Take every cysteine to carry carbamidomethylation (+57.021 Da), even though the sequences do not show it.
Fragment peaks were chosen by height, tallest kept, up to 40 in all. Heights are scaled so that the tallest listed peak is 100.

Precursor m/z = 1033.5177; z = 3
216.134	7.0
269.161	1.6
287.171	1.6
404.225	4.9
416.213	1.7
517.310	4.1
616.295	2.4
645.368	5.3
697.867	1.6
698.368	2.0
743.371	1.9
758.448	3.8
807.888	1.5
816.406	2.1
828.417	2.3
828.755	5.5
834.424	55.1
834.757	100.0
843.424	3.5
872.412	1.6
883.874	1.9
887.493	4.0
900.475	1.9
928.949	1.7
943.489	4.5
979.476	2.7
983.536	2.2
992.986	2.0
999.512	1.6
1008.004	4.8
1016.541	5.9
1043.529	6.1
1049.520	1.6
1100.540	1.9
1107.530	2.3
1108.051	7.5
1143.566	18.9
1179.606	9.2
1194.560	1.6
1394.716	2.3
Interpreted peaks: y14-H2O^2 (834.42), y20^2 (1143.57), y10 (1179.61), y19^2 (1108.05), int KS (216.13), y18^2 (1043.53), y9 (1016.54), y6 (645.37), y4 (404.23), y17^2 (1008.00), y16^2 (943.49), y5 (517.31), y8 (887.49), y7 (758.45), y14^2 (843.42), y12 (1394.72), b13-H2O^2 (698.37), int SKAE (416.21), int SKA-H2O (269.16), y9-NH3 (999.51), int SKA (287.17), y12^2 (697.87)
Leading candidate: (+42.01)-DIAQKSKAEAESLYQSKYEELQITAGR (fairly high)
Mods: acetylation on the N-terminus
Matched intensity: 53%
From protein: Keratin, type II cytoskeletal 1 (KRT1, P04264)
Residues: 360-386
Measured neutral mass: 3097.531 Da
Residues whose order the peaks leave open: D1-K7, S12-L13, Y14-Q15, S16-K17, T24-R27

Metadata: The sample comes from Homo sapiens. Fragmentation was carried out by HCD.